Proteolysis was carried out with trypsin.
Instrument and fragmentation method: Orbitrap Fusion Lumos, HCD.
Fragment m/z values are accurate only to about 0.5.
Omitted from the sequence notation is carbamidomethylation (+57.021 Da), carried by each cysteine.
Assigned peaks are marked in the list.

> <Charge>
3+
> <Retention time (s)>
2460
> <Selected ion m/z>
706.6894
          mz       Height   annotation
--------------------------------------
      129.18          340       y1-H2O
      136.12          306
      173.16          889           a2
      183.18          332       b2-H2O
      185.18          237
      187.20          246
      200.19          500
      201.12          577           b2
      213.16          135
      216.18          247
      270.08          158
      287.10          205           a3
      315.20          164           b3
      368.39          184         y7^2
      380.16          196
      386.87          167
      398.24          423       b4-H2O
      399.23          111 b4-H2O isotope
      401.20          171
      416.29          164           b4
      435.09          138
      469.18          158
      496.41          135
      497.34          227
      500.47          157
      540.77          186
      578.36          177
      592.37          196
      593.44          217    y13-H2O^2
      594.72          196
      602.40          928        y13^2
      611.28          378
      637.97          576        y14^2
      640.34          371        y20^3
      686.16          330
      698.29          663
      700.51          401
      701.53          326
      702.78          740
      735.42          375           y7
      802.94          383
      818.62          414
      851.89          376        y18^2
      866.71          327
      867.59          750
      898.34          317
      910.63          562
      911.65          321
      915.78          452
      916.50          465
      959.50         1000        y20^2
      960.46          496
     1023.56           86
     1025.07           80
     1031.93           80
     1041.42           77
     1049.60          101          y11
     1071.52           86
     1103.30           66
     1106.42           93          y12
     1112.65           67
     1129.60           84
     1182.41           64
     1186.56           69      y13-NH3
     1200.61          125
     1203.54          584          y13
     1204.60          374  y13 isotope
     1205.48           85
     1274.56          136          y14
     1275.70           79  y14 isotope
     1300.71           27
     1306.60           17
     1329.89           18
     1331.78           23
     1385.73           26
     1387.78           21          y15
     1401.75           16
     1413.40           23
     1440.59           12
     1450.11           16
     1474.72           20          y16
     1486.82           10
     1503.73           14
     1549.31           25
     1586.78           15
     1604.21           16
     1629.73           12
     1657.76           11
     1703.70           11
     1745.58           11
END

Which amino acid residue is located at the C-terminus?
Lysine, symbol K.

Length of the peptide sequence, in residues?
Number of residues: 22.

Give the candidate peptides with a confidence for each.
TVNTVESLAPGGADAPGPAEHK [confident]

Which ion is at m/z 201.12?
The peak at m/z 201.12 is the ion b2, which here means the first 2 residues (TV), charge 1+.

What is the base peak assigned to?
The signal at m/z 959.50 is annotated y20^2: the last 20 residues (NTVESLAPGGADAPGPAEHK), charge 2+.

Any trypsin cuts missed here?
Missed sites: 0.